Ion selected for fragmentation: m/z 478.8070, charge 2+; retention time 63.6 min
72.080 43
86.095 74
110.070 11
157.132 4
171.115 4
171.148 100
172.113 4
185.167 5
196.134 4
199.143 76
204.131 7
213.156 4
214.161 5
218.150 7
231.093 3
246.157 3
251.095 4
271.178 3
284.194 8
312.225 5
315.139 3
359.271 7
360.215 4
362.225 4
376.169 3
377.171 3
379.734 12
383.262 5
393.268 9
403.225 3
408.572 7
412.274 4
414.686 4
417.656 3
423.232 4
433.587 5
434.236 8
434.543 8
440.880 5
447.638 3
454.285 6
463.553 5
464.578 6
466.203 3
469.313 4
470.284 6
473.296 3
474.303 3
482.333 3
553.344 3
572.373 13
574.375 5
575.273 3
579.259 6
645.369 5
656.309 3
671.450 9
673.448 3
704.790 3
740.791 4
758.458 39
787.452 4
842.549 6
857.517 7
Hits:
#1 VVLWQLAK (60%)
Observed mass: 955.599 Da
Assignments:
y2: 218.150
y5: 645.369
y6: 758.458
y6 2+: 379.734
y7: 857.517
b2: 199.143
b3: 312.225
a2: 171.148
parent-NH3 2+: 470.284
imm(V): 72.080
imm(L/I): 86.095

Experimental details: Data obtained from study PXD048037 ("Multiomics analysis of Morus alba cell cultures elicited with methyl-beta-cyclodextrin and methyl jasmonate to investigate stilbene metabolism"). Taxonomy: Morus alba. Sample conditions: material: suspension culture cells; extract: total protein, phenol extraction, tryptic digest; time: 24 h. Proteins were digested with trypsin. Instrument: 6550 iFunnel Q-TOF LC/MS, CID.